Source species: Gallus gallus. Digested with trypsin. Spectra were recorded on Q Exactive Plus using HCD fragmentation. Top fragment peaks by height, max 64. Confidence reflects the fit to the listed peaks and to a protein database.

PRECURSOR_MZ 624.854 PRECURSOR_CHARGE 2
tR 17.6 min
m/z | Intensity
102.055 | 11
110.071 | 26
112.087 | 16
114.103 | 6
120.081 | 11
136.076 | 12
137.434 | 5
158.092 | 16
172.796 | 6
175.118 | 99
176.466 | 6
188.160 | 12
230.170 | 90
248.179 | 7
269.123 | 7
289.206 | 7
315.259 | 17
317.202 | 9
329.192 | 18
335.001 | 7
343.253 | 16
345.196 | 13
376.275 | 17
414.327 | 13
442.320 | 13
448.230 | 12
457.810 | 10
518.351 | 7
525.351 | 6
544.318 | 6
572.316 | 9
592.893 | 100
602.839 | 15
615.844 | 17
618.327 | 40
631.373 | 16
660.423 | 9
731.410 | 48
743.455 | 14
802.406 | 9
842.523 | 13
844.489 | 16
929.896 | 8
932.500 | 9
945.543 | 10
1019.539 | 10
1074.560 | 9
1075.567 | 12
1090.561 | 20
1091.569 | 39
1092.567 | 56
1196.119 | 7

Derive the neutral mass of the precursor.
Computed: 1247.693 Da. Method: (m/z − 1.00728) × 2.

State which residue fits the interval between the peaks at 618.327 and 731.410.
Subtraction gives 113.083, which matches the residue mass of leucine or isoleucine (L/I) (113.084).

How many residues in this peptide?
Residues: 9.

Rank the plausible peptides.
(+229.16)-STAELLTER [99%]

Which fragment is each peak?
y1	175.118
y5	631.373
y8	932.500
b1	317.202
b4	618.327
b5	731.410
b6	844.489
b7	945.543
y1-17	158.092
a1	289.206
precursor-18^2+	615.844
Imm-E	102.055
Imm-R-17	112.087
intact tag	230.170

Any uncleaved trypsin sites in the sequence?
Missed cleavages: none.

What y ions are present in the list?
y1, y5 and y8.

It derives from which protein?
Cingulin (CGN, A0A8V1A6N2), residues 954 to 962.